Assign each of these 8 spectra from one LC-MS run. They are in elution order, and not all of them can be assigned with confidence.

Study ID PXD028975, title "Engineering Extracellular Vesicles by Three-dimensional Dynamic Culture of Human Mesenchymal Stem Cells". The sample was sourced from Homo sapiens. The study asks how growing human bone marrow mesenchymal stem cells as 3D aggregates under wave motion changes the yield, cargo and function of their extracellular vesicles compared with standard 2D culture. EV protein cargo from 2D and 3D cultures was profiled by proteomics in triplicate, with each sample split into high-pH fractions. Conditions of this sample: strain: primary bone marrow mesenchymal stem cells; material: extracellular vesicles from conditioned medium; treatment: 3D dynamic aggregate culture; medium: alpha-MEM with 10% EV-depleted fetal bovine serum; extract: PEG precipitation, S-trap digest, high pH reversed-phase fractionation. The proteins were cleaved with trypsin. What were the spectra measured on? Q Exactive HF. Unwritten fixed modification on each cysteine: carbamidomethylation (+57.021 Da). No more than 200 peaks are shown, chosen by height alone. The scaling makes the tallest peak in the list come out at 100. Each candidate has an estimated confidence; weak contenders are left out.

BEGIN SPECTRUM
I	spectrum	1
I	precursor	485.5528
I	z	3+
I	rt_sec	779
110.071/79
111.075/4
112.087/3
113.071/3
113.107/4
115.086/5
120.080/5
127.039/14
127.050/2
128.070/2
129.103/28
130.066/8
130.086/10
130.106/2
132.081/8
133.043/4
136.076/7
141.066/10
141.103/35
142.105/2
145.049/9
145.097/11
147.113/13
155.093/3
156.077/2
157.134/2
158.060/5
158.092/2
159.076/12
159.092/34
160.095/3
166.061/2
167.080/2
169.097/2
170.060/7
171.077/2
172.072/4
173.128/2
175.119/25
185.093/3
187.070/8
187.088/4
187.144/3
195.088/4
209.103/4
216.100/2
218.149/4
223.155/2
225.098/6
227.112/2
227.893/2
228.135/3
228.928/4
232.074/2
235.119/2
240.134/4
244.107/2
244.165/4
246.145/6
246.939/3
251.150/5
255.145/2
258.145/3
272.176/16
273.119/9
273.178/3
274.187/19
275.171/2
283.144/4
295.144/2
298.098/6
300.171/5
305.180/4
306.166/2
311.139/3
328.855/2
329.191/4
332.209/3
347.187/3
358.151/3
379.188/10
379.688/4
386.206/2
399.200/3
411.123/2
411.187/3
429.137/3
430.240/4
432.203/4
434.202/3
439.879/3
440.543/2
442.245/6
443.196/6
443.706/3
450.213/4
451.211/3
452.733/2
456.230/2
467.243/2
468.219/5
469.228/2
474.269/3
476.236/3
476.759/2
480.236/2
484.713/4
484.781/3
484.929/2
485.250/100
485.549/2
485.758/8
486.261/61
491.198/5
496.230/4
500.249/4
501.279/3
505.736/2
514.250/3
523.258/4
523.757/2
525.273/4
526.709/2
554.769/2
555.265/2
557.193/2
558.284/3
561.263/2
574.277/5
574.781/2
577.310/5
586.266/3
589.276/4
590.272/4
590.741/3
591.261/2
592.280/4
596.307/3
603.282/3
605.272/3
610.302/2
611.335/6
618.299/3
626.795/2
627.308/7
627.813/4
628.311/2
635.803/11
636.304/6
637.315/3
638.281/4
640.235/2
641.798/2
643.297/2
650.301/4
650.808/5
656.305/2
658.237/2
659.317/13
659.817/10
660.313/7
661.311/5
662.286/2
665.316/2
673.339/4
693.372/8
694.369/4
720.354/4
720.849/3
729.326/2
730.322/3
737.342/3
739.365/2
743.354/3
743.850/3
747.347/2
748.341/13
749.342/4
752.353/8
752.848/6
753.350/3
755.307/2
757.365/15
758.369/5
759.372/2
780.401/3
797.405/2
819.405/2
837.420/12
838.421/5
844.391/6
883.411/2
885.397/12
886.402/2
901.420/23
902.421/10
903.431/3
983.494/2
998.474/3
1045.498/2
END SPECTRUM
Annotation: y1 +K = 147.113, y2 +Q = 275.171, y4 +AQ = 474.269, y5 +H = 611.335, y5^2+ = 306.166, y6 +W = 797.405, b2 +HC = 298.098, b3 +M = 429.137, b4 +Q = 557.193, b7^2+ +TWH = 491.198, b8^2+ +A = 526.709, b9^2+ +Q = 590.741, y1-18 = 129.103, y1-17 = 130.086, y2-17 = 258.145, y3-17 = 386.206, b5-18 = 640.235, int. TWHA = 496.230, immonium H = 110.071, immonium C(cam) = 133.043, immonium W = 159.092, immonium H M+1 = 111.075, y1-18 M+1 = 130.106, immonium W M+1 = 160.095
Sequence: HCMQTWHAQQK
Conf.: high
Next best: -

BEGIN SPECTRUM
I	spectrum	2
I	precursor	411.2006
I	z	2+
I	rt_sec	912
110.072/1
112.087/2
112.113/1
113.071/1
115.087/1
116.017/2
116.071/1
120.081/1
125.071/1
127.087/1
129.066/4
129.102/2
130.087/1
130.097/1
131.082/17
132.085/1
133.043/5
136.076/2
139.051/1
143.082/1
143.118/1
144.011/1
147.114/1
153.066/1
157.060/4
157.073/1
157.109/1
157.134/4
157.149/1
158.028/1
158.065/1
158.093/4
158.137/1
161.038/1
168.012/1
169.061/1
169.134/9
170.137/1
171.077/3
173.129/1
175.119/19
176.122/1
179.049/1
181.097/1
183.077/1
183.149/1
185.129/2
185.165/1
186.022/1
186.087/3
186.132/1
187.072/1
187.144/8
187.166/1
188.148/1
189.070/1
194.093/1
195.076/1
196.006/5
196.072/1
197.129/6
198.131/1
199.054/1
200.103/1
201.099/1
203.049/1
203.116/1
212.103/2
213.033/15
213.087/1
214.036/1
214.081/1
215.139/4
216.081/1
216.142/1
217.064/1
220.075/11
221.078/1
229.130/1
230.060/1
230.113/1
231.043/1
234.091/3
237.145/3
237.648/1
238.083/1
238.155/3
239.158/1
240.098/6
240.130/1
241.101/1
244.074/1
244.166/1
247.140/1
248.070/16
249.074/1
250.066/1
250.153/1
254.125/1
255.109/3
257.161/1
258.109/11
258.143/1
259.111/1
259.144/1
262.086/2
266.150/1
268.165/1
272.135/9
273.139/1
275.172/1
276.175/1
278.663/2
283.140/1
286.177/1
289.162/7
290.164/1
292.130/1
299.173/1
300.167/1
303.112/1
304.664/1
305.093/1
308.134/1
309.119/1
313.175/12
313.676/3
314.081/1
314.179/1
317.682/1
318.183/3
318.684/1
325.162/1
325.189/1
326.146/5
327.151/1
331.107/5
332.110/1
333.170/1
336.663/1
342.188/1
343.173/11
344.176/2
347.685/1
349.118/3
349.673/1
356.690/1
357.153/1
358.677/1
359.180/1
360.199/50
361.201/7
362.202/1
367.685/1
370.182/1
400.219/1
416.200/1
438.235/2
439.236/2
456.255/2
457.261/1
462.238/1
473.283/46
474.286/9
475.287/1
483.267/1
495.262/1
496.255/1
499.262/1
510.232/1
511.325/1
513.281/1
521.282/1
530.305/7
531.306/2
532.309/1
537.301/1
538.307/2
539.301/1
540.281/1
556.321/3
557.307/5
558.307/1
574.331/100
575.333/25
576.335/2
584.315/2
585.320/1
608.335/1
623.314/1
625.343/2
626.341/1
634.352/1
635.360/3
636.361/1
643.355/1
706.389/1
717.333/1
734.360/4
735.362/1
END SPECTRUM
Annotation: y1 +R = 175.119, y3 +GG = 289.162, y5 +AI = 473.283, y5^2+ = 237.145, y6 +T = 574.331, y7 +C = 734.360, y7^2+ = 367.685, b2 +SC = 248.070, b3 +T = 349.118, y1-18 = 157.109, y1-17 = 158.093, y3-17 = 272.135, y5-17 = 456.255, y6-18 = 556.321, y6-17 = 557.307, y6-18^2+ = 278.663, y7-17 = 717.333, y7-18^2+ = 358.677, b2-18 = 230.060, b3-18 = 331.107, a2 = 220.075, int. AI-28 = 157.134, int. AI = 185.129, int. CT-28 = 234.091, int. CT-18 = 244.074, int. CT = 262.086, int. TAI-18 = 268.165, int. TAI = 286.177, int. AIGG = 299.173, immonium R-17 = 112.087, immonium C(cam) = 133.043, y1 M+1 = 176.122, a2 M+1 = 221.078, y5^2+ M+1 = 237.648, b2 M+1 = 249.074, y3-17 M+1 = 273.139, y3 M+1 = 290.164, b3-18 M+1 = 332.110, y7-18^2+ M+1 = 359.180, y5-17 M+1 = 457.261, y5 M+1 = 474.286, y5 M+2 = 475.287, y6-17 M+1 = 558.307, y6 M+1 = 575.333, y6 M+2 = 576.335, y7 M+1 = 735.362
Sequence: SCTAIGGR
Conf.: low
Next best: SCTIAGGR [very low]

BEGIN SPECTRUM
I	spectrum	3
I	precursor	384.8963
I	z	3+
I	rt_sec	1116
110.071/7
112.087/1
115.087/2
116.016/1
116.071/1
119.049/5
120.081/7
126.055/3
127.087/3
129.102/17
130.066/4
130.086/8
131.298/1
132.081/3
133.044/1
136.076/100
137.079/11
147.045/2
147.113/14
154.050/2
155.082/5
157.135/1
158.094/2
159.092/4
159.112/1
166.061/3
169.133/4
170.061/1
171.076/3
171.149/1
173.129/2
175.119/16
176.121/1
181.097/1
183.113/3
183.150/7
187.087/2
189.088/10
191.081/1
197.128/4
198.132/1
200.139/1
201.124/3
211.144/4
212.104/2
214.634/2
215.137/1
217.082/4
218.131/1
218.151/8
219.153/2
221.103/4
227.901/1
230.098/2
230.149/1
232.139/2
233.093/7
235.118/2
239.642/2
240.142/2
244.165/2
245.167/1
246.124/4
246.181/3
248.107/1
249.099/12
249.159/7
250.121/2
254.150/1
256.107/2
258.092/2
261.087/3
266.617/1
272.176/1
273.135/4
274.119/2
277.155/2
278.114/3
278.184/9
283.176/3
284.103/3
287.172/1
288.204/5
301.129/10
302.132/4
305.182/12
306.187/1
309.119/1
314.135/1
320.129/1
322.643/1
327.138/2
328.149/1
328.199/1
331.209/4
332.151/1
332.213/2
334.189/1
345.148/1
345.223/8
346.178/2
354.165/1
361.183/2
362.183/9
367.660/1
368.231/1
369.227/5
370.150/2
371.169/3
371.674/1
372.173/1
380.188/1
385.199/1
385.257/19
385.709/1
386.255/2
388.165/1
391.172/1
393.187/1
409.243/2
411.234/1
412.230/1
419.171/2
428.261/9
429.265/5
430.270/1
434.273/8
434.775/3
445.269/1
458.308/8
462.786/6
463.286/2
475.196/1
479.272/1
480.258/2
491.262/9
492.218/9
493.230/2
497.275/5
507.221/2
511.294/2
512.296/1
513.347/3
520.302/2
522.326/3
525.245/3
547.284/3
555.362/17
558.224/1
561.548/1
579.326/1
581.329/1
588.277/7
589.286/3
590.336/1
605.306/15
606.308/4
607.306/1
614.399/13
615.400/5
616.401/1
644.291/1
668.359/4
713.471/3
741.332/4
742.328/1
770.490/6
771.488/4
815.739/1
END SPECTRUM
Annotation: y1 +R = 175.119, y2 +G = 232.139, y3 +V = 331.209, y4 +P = 428.261, y4^2+ = 214.634, y7 +LKT = 770.490, y9^2+ +PG = 462.786, y1-17 = 158.094, y4-17 = 411.234, y5-18 = 511.294, a2 = 201.124, immonium R-17 = 112.087, y1 M+1 = 176.121, y4^2+ M+1 = 215.137, y3 M+1 = 332.213, y4 M+1 = 429.265, y4 M+2 = 430.270, y9^2+ M+1 = 463.286, y7 M+1 = 771.488
Sequence: DLPGLKTPVGR
Conf.: high
Next best: -

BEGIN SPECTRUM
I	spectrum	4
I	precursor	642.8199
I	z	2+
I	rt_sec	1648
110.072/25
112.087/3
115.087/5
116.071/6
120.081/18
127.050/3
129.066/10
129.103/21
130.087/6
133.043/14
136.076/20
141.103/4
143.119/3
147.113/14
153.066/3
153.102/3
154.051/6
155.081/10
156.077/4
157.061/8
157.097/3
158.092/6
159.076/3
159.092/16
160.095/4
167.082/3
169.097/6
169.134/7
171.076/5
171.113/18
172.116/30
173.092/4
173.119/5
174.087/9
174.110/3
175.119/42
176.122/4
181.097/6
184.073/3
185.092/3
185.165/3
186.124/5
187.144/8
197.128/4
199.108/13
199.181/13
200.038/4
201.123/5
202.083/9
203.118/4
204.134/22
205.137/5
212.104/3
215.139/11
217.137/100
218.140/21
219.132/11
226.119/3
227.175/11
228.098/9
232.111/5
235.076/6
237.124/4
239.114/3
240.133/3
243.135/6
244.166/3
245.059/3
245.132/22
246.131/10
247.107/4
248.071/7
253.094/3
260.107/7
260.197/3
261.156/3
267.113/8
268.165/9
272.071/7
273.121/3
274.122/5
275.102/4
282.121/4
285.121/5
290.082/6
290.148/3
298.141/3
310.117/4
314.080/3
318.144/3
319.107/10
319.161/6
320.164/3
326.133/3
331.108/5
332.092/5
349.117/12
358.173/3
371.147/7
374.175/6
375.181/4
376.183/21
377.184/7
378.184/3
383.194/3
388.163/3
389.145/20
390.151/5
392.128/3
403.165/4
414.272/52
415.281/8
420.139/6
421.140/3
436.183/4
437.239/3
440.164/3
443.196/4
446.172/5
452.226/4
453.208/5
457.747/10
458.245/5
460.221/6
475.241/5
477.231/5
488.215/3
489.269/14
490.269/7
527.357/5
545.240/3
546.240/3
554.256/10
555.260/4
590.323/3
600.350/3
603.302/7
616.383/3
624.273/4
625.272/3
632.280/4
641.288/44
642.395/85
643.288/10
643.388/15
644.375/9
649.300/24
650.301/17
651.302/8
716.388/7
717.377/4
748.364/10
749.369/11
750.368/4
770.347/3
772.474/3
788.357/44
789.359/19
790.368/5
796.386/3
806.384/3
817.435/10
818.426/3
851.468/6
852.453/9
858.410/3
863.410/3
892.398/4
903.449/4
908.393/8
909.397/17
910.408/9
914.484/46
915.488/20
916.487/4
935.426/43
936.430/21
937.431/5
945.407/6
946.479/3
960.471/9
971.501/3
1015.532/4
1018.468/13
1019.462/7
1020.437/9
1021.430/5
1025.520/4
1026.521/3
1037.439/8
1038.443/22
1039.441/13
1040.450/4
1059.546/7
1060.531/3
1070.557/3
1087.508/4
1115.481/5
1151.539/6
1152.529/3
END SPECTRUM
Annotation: y1 +R = 175.119, y3 +WN = 475.241, y4 +Q = 603.302, y5 +I = 716.388, y6 +T = 817.435, y7 +P = 914.484, y7^2+ = 457.747, y8 +T = 1015.532, y1-17 = 158.092, immonium R-17 = 112.087, immonium W = 159.092, immonium W M+1 = 160.095, y1 M+1 = 176.122, y7^2+ M+1 = 458.245, y7 M+1 = 915.488, y7 M+2 = 916.487
Sequence: GDPTPTIQWNR
Conf.: high
Next best: -

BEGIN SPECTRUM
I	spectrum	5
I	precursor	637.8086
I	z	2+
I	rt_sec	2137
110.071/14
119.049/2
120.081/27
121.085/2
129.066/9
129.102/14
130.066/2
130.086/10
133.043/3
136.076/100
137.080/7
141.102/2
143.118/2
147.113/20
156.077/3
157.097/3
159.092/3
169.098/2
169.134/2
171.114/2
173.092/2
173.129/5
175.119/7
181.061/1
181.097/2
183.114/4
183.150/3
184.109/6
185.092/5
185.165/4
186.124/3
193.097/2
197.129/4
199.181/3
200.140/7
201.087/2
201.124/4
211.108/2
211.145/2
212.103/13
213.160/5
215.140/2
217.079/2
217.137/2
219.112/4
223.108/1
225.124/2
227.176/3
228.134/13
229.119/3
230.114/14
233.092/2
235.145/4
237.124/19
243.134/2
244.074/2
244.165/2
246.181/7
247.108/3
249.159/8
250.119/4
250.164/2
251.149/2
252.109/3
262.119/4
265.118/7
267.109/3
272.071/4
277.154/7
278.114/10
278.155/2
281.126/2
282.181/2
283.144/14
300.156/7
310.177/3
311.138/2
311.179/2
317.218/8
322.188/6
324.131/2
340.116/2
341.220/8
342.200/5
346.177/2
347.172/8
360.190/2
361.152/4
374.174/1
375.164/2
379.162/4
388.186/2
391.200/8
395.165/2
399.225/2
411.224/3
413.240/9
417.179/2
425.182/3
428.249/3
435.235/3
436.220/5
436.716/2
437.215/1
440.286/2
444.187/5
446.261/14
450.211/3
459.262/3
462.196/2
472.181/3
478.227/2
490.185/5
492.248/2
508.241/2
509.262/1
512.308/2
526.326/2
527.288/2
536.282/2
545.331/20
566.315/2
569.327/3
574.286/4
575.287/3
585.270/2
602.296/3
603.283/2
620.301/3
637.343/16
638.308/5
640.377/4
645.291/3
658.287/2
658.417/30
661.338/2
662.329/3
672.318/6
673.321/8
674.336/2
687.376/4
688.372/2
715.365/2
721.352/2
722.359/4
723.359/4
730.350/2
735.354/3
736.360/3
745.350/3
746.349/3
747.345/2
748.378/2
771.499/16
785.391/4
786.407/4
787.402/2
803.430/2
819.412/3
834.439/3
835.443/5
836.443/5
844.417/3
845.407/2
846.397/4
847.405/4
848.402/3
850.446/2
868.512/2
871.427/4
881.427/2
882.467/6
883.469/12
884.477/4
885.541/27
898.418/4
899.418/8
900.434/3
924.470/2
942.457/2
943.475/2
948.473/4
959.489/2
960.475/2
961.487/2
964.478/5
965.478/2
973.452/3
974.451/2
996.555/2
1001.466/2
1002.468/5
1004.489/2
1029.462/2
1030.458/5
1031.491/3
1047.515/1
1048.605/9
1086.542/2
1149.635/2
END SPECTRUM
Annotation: y1 +K = 147.113, y2 +Y = 310.177, y3 +T = 411.224, y4 +Y = 574.286, y5 +L = 687.376, y7 +NY = 964.478, b2 +YF = 311.138, b3 +N = 425.182, y1-18 = 129.102, y1-17 = 130.086, a2 = 283.144, int. NYL = 391.200, immonium F = 120.081, immonium Y = 136.076, immonium F M+1 = 121.085, immonium Y M+1 = 137.080, y2 M+1 = 311.179, y4 M+1 = 575.287, y7 M+1 = 965.478
Sequence: YFNYLYTYK
Conf.: very high
Next best: -

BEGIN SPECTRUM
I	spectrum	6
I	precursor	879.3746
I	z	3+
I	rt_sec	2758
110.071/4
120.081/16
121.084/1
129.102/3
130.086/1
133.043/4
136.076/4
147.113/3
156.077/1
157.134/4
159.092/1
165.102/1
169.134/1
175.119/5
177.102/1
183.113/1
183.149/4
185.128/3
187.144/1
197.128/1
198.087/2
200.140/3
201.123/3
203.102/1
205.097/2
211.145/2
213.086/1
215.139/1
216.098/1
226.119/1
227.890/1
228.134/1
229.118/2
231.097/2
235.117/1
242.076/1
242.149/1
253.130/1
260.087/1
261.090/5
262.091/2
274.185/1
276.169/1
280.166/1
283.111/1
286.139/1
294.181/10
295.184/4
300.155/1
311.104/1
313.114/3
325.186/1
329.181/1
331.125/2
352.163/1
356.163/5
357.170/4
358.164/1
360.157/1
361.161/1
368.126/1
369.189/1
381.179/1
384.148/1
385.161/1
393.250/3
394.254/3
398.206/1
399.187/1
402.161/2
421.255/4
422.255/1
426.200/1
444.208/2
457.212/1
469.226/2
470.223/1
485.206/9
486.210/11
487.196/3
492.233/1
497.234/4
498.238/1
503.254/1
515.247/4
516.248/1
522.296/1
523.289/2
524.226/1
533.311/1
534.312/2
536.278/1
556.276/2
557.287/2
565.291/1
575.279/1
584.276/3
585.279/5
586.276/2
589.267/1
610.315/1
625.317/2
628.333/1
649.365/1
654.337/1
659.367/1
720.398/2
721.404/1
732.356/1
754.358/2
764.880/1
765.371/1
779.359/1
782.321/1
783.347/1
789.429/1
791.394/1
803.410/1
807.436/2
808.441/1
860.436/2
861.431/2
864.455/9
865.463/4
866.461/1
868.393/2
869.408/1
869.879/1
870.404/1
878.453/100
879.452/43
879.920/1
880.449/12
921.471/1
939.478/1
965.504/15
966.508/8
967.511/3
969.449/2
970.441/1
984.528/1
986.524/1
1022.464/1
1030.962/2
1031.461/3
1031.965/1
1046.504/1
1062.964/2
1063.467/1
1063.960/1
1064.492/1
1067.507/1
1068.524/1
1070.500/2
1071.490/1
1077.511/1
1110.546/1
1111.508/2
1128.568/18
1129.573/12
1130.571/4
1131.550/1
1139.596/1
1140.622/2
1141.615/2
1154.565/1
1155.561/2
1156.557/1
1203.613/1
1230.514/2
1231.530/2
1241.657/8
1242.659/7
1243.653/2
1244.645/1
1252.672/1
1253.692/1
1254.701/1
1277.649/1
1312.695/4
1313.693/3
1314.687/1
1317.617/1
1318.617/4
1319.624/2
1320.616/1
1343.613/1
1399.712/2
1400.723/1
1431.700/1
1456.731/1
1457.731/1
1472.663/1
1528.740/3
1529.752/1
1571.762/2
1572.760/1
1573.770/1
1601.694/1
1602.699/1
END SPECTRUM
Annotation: y1 +R = 175.119, y3 +MY = 469.226, y3^2+ = 235.117, y5 +GV = 625.317, y6 +E = 754.358, y7 +N = 868.393, y8 +T = 969.449, y9 +T = 1070.500, y10 +C = 1230.514, y11 +I = 1343.613, y12 +E = 1472.663, y13 +E = 1601.694, y14^2+ +H = 869.879, y18^2+ = 1062.964, b2 +FG = 205.097, b3 +F = 352.163, y18-64^2+ = 1030.962, a2 = 177.102, immonium H = 110.071, immonium F = 120.081, immonium C(cam) = 133.043, immonium Y = 136.076, immonium F M+1 = 121.084, y18-64^2+ M+1 = 1031.461, y18-64^2+ M+2 = 1031.965, y18^2+ M+1 = 1063.467, y18^2+ M+2 = 1063.960, y13 M+1 = 1602.699
Sequence: FGFCPM[Oxidation]AAHEEICTTNEGVMYR
Conf.: very high
Next best: -

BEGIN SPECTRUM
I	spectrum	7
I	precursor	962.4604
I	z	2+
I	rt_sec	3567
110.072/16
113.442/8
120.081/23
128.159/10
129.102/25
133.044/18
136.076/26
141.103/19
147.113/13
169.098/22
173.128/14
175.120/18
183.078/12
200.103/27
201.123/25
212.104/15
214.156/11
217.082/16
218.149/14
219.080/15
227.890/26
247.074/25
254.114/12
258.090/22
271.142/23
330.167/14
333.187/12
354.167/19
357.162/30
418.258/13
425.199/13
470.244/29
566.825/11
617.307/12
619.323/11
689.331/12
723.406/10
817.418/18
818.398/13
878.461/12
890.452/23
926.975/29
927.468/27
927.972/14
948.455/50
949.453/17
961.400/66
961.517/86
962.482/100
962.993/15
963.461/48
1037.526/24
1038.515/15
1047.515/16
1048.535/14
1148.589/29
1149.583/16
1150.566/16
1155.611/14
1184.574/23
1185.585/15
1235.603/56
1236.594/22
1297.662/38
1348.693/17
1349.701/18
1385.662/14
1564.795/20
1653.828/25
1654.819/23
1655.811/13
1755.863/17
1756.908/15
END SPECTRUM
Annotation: y1 +R = 175.120, y3 +TG = 333.187, y7 = 817.418, y8 +M = 948.455, y9 +V = 1047.515, y10 +T = 1148.589, y11 +S = 1235.603, y12 +L = 1348.693, y14 +SE = 1564.795, b2 +DM = 247.074, b6 = 689.331, a2 = 219.080, int. LSE = 330.167, y8 M+1 = 949.453, y10 M+1 = 1149.583, y12 M+1 = 1349.701
Sequence: DMLSELSTVMNEQITGR
Conf.: very high
Next best: -
Apparently also in the isolation window: QAAPCVLFFDELDSIAK [z=2] - y1 = 147.113, b2 = 200.103, y2 = 218.149, b3 = 271.142, y8 = 890.452, y11 = 1297.662, y14 = 1653.828

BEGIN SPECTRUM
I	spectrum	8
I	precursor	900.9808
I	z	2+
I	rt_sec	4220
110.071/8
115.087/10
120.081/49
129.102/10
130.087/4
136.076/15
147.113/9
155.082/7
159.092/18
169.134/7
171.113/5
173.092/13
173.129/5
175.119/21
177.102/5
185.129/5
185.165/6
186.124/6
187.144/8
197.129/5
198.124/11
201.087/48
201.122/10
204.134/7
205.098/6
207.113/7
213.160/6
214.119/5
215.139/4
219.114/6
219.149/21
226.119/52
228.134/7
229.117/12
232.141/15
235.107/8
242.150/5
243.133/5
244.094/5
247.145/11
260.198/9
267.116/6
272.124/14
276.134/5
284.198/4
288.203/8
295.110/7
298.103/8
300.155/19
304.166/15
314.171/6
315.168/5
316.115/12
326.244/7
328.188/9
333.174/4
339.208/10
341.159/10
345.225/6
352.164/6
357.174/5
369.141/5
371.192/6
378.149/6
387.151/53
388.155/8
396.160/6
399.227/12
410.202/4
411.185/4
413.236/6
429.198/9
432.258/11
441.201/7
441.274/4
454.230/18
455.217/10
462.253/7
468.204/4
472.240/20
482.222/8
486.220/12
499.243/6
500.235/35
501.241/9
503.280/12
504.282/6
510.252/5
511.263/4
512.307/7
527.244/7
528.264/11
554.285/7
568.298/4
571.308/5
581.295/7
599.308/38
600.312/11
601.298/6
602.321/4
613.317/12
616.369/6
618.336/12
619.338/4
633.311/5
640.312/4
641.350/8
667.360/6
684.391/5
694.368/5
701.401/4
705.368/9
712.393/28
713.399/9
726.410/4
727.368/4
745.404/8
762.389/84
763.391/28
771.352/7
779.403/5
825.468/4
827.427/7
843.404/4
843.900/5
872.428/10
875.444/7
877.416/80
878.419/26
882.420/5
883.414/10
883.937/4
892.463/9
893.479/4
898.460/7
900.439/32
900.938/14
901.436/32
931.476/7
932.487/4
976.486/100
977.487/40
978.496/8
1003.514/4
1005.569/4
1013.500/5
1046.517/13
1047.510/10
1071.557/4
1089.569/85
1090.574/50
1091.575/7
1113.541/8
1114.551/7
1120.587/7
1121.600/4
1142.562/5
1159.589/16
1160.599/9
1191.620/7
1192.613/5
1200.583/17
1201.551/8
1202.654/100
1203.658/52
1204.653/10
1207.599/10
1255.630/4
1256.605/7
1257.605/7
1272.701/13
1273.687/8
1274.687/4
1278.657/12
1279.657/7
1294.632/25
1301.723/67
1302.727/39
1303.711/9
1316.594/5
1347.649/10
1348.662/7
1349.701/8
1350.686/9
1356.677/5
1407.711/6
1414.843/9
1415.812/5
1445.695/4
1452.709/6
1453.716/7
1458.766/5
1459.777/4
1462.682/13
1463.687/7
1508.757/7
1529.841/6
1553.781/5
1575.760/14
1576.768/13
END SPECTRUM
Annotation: y1 +R = 175.119, y2 +G = 232.141, y3 +I = 345.225, y4 +S = 432.258, y5 +W = 618.336, y6 +S = 705.368, y7 +G = 762.389, y8 +D = 877.416, y9 +V = 976.486, y10 +L = 1089.569, y11 +L = 1202.654, y12 +V = 1301.723, y14 +DI = 1529.841, b2 +AE = 201.087, b3 +A = 272.124, b4 +D = 387.151, b5 +I = 500.235, b6 +V = 599.308, b7 +L = 712.393, b8 +L = 825.468, y10-18 = 1071.557, b4-18 = 369.141, b5-18 = 482.222, b6-18 = 581.295, a2 = 173.092, a5 = 472.240, a6 = 571.308, a7 = 684.391, p-17^2+ = 892.463, int. IG = 171.113, int. SI-28 = 173.129, int. IV-28 = 185.165, int. SI = 201.122, int. IV = 213.160, int. DI = 229.117, int. EAD-18 = 298.103, int. ADI = 300.155, int. EAD = 316.115, int. IVL = 326.244, int. DIV = 328.188, int. ADIV = 399.227, int. EADI = 429.198, int. DIVL = 441.274, immonium W = 159.092, b4 M+1 = 388.155, b5 M+1 = 501.241, b6 M+1 = 600.312, y5 M+1 = 619.338, b7 M+1 = 713.399, y7 M+1 = 763.391, y8 M+1 = 878.419, y9 M+1 = 977.487, y9 M+2 = 978.496, y10 M+1 = 1090.574, y10 M+2 = 1091.575, y11 M+1 = 1203.658, y11 M+2 = 1204.653, y12 M+1 = 1302.727
Sequence: AEADIVLLVDGSWSIGR
Conf.: very high
Next best: -
Apparently also in the isolation window: YMTISGFQIEETIDR [z=2] - b2 = 295.110, b3 = 396.160, y4 = 504.282, y7 = 875.444, y10 = 1207.599, y11 = 1294.632, y12 = 1407.711, y13 = 1508.757